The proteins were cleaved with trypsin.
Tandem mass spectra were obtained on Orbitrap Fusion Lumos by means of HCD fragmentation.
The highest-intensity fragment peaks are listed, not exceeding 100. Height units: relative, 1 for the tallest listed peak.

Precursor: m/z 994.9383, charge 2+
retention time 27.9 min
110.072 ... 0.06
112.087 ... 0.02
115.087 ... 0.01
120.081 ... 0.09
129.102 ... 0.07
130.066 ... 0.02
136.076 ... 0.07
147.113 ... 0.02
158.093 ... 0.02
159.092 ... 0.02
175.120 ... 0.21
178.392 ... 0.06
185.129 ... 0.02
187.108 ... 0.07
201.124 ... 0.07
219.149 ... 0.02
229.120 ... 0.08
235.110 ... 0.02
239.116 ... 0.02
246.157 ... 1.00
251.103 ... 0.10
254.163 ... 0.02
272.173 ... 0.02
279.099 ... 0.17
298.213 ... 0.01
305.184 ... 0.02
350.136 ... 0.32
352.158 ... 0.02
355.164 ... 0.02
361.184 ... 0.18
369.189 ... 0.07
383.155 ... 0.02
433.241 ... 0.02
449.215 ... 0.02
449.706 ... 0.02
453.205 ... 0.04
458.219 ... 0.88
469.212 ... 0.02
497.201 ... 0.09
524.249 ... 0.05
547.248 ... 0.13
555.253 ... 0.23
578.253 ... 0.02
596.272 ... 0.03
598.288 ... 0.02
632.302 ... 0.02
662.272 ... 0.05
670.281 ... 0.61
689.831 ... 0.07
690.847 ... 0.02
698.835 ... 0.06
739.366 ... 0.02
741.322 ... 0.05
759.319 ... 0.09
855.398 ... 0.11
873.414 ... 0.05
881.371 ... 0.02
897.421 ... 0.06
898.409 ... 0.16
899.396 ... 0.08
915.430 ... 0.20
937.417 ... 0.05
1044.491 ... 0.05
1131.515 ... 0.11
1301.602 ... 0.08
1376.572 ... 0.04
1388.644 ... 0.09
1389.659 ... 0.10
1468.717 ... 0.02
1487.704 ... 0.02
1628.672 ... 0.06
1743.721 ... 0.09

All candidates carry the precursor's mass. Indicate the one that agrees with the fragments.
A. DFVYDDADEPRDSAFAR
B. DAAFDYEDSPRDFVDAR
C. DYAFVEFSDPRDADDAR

The answer is C.

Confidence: very high, 99%
Annotation: imm. R-NH3 at 112.087, imm. F at 120.081, imm. Y at 136.076, y1-NH3 at 158.093, y1 at 175.120, internal-VE-CO at 201.124, internal-VE at 229.120, internal-YA at 235.110, y2 at 246.157, a2 at 251.103, internal-PR at 254.163, b2 at 279.099, b3 at 350.136, y3 at 361.184, internal-DPR at 369.189, y8-H2O++ at 449.215, y8-NH3++ at 449.706, y8++ at 458.219, a4 at 469.212, b4 at 497.201, y5 at 547.248, internal-PRDAD at 555.253, b5 at 596.272, y6 at 662.272, internal-PRDADD at 670.281, y8-H2O at 897.421, y8-NH3 at 898.409, y8 at 915.430, y16++ at 937.417, y12-NH3 at 1376.572, b15 at 1743.721